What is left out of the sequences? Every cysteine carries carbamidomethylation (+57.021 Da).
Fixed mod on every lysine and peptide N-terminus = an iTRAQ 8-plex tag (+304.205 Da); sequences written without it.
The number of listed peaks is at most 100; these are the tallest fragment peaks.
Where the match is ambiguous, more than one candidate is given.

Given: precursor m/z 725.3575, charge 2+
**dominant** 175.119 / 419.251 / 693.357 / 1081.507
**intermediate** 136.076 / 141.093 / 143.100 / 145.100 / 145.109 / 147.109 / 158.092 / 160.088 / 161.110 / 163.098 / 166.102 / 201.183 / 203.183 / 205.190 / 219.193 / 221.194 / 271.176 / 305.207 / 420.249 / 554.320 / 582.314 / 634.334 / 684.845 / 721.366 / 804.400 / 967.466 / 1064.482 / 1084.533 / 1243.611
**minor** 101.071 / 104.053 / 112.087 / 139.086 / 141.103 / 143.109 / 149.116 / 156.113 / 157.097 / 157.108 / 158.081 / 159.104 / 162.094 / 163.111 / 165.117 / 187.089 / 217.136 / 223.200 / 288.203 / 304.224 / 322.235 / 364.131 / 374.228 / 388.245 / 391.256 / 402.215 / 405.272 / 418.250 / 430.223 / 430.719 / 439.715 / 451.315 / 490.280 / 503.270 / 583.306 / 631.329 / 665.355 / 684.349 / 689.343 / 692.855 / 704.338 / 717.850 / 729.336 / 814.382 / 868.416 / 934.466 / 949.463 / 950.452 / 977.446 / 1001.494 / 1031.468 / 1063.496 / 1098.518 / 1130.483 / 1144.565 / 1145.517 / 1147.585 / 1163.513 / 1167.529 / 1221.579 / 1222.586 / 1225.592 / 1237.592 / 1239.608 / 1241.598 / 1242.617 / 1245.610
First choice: NYM[+15.9949]SGSAMLR
Estimated confidence: secure, 99%
Modifications: oxidation on M3; Calculated monoisotopic mass: 1448.7059 Da; Share of listed intensity explained: 41%; Bond coverage: 8 of 9; Species: Microcystis aeruginosa; Measured neutral mass: 1448.700 Da; Order not fixed by the main ion series: G5-S6
Ion assignments:
m/z 693.357: prec-CH4SO++
m/z 175.119: y1
m/z 419.251: b1
m/z 967.466: y9-CH4SO
m/z 554.320: a2
m/z 804.400: y8-CH4SO
m/z 721.366: y7
m/z 136.076: imm(Y)
m/z 634.334: y6
m/z 158.092: y1-NH3
m/z 271.176: y2-NH3
m/z 582.314: b2
m/z 391.256: a1
m/z 1098.518: b8-CH4SO
m/z 1031.468: b7
m/z 112.087: imm(R-NH3)
m/z 104.053: imm(M)
m/z 288.203: y2
m/z 665.355: b3-CH4SO
m/z 490.280: y4
m/z 402.215: y3-NH3
m/z 704.338: y7-NH3
m/z 157.108: y1-H2O

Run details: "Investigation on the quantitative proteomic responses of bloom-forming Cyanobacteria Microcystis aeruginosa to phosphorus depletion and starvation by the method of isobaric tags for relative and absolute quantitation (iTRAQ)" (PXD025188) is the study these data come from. Origin (species): Microcystis aeruginosa. Experimental condition: strain: FACHB-905; material: cells; medium: BG-11 with varied phosphorus; time: 7 days; mixed conditions: phosphorus 5.4 mg/L (2 replicates), 0.054 mg/L (3 replicates), 0 mg/L (3 replicates); fraction: SCX fraction 5. For digestion, trypsin was used. The spectra come from Q Exactive HF, and fragmentation was by HCD.